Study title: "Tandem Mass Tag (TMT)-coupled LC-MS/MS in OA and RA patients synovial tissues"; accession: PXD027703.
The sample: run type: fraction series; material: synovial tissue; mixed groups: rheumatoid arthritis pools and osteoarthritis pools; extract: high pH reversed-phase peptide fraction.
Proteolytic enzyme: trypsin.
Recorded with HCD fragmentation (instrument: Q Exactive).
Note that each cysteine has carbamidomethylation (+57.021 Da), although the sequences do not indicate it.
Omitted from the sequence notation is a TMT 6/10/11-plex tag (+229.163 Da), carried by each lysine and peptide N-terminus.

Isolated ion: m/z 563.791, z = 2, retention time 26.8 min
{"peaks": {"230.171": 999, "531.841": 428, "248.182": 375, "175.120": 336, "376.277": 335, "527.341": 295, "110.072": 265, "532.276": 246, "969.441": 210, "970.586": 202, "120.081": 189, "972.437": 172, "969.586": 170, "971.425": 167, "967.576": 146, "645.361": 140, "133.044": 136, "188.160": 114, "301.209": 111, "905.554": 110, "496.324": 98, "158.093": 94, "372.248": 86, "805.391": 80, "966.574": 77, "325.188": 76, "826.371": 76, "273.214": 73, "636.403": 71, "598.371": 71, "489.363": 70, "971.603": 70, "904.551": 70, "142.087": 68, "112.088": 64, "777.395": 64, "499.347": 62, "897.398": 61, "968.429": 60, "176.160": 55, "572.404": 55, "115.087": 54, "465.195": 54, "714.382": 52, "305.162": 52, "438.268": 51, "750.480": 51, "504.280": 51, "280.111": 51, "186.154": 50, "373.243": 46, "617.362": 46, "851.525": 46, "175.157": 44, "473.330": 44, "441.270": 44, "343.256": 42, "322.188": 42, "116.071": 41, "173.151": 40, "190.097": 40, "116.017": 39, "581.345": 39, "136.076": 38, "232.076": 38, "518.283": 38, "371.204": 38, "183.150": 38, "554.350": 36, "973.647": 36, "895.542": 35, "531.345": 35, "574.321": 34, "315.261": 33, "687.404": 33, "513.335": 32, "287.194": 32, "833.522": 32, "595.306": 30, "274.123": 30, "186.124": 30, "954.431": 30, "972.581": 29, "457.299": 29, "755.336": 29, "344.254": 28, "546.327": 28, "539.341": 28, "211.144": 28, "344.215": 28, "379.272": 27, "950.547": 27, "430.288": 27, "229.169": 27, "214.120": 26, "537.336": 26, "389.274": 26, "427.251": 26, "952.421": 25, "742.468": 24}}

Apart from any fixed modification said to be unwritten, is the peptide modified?
None.

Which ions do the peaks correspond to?
175.120 -> y1, 322.188 -> y2, 595.306 -> y4, 755.336 -> y5, 826.371 -> y6, 301.209 -> b1, 372.248 -> b2, 532.276 -> b3, 645.361 -> b4, 805.391 -> b5, 158.093 -> y1-NH3, 305.162 -> y2-NH3, 465.195 -> y3-NH3, 273.214 -> a1, 344.254 -> a2, 504.280 -> a3, 617.362 -> a4, 777.395 -> a5, 112.088 -> immonium R-NH3, 120.081 -> immonium F, 133.044 -> immonium C(cam), 230.171 -> tag ion

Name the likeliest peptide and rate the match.
AACLCFR 0.99

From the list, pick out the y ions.
y1, y2, y4, y5 and y6.

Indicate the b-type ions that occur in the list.
b1, b2, b3, b4 and b5.

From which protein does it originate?
Diphosphoinositol polyphosphate phosphohydrolase 1 (NUDT3, O95989), residues 21 to 27 (other genes whose proteins hold it: 4).

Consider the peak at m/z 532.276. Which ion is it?
Ion: b3. m/z: 532.276. Corresponds to the first 3 residues (AAC), charge 1+.